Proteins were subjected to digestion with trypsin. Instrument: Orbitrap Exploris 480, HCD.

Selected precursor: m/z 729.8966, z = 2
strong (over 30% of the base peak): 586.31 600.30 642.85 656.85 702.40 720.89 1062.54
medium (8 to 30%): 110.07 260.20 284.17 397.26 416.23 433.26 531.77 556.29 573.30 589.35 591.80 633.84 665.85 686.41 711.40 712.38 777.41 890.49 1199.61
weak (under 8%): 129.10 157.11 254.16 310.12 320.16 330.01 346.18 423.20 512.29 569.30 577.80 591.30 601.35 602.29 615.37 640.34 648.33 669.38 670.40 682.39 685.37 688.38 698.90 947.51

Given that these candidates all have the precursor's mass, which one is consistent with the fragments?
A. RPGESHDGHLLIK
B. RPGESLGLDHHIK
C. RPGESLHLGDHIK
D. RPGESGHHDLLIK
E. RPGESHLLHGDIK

C: RPGESLHLGDHIK.

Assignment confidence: 99%
Labelled peaks:
m/z 110.07: Imm-H
m/z 129.10: y_1-H2O
m/z 254.16: b_2
m/z 260.20: y_2
m/z 310.12: int(GDH)
m/z 397.26: y_3
m/z 423.20: b_4-NH3
m/z 512.29: y_4
m/z 531.77: b_10^2
m/z 569.30: y_5
m/z 591.30: b_11-H2O^2
m/z 591.80: b_11-NH3^2
m/z 600.30: b_11^2
m/z 640.34: b_6
m/z 642.85: y_12-H2O^2
m/z 648.33: b_12-NH3^2
m/z 656.85: b_12^2
m/z 682.39: y_6
m/z 720.89: parent-H2O^2
m/z 777.41: b_7
m/z 890.49: b_8
m/z 947.51: b_9
m/z 1062.54: b_10
m/z 1199.61: b_11